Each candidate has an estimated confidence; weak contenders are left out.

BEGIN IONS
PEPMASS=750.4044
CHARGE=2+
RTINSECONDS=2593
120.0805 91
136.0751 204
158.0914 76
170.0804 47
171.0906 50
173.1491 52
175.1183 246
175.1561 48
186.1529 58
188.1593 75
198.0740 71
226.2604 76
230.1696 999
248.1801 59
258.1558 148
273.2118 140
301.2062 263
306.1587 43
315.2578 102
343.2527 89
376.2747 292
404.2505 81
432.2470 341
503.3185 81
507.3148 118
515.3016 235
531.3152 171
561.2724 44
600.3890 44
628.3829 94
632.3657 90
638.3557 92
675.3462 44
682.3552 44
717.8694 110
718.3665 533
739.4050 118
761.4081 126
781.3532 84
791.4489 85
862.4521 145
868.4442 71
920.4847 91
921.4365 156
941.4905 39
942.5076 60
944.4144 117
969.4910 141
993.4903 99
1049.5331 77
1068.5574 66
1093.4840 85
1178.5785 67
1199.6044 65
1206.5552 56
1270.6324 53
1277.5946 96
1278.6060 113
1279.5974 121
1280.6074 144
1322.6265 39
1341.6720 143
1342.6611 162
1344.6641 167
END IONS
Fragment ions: 376.2747 y1; 507.3148 y2; 638.3557 y3; 739.4050 y4; 868.4442 y5; 969.4910 y6; 1068.5574 y7; 1199.6044 y8; 301.2062 b1; 432.2470 b2; 531.3152 b3; 632.3657 b4; 761.4081 b5; 862.4521 b6; 993.4903 b7; 273.2118 a1; 404.2505 a2; 503.3185 a3; 230.1696 whole tag
Best match: [TMT6plex]-AMVTETMMK[TMT6plex] (very high)
Mods: a TMT 6/10/11-plex tag on the N-terminus and a TMT 6/10/11-plex tag on K9 | Error: -1.4 ppm | Explained intensity: 43% | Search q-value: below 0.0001 | Species: Homo sapiens | Neutral mass: 1498.794 Da | Order taken from the database: none

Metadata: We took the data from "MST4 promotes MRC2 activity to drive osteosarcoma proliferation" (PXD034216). The sample was sourced from Homo sapiens. Sample details: strain: SaOS-2; material: osteosarcoma cells; tmt mix: MST4 overexpression and empty vector control, three replicates each. Cleavage enzyme: trypsin. Mass spectrometer Orbitrap Fusion, fragmentation HCD.